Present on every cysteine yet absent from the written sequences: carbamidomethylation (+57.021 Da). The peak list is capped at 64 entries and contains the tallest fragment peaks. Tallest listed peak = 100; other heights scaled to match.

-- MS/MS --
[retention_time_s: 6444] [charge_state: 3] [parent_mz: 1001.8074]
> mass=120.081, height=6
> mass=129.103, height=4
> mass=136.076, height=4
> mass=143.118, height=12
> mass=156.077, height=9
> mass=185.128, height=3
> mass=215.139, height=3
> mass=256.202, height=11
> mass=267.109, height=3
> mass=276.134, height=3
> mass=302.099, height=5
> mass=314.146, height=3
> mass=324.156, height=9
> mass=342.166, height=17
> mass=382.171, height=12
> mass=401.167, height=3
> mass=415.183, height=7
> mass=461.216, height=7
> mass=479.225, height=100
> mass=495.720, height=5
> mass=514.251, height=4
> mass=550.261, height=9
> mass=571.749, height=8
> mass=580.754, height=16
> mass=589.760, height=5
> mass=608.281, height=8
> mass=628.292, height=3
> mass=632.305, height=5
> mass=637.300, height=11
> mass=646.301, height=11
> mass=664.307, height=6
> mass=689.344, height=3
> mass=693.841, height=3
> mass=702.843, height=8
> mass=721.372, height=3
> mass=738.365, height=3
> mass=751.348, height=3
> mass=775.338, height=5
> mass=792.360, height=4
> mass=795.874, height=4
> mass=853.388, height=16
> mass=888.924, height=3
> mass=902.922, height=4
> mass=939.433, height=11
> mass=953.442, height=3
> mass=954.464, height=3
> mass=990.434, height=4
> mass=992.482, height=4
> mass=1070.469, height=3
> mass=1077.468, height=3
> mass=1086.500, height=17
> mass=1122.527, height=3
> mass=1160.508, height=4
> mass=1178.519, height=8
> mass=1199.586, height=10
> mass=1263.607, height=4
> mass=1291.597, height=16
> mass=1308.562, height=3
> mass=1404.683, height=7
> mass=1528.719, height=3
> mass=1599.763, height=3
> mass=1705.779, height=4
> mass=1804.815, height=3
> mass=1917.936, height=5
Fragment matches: 156.077 is y1 +H; 382.171 is y3 +PE; 479.225 is y4 +P; 550.261 is y5 +A; 664.307 is y6 +N; 792.360 is y7 +Q; 939.433 is y8 +F; 1086.500 is y9 +F; 1199.586 is y10 +I; 1528.719 is y13 +DDV; 1599.763 is y14 +A; 990.434 is b9; 495.720 is b9²⁺; 1077.468 is b10 +S; 1178.519 is b11 +T; 589.760 is b11²⁺; 1291.597 is b12 +I; 646.301 is b12²⁺; 1404.683 is b13 +I; 702.843 is b13²⁺; 738.365 is b14²⁺ +A; 795.874 is b15²⁺ +D; 1705.779 is b16 +D; 853.388 is b16²⁺; 902.922 is b17²⁺ +V; 1917.936 is b18 +I; 267.109 is y2-H2O; 461.216 is y4-H2O; 775.338 is y7-NH3; 401.167 is b7-NH3²⁺; 1160.508 is b11-H2O; 580.754 is b11-H2O²⁺; 637.300 is b12-H2O²⁺; 693.841 is b13-H2O²⁺; 1263.607 is a12; 185.128 is internal IA; 215.139 is internal TI; 276.134 is internal FQ; 302.099 is internal ADD; 314.146 is internal QNA; 324.156 is internal PPE; 415.183 is internal IADD; 120.081 is imm F
Rank 1: M[+15.9949]DDGQVRTASTIIADDVIFFQNAPPEH
Est. probability: 99%
Chemical formula: C130H199N35O45S; Calculated mass: 3002.4080 Da; Mass error: -2.5 ppm; Intensity explained: 78%; Backbone bonds with an ion: 17 of 26; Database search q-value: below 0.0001; From protein: Single-stranded DNA-binding protein, mitochondrial (LOC113508427, A0A7E5X262); Protein's organism: Trichoplusia ni; Residues whose order the peaks leave open: M1-A9, P25-E26

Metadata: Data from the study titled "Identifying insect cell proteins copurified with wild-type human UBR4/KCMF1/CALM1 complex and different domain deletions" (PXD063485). The biological material was derived from Trichoplusia ni. Sample details: strain: High Five cells; material: purified recombinant human UBR4/KCMF1/CALM1 complex with copurified insect proteins; extract: HisTrap affinity and size-exclusion purification. Digest: trypsin. The peptide ions were fragmented by HCD; the mass spectrometer was Orbitrap Exploris 480.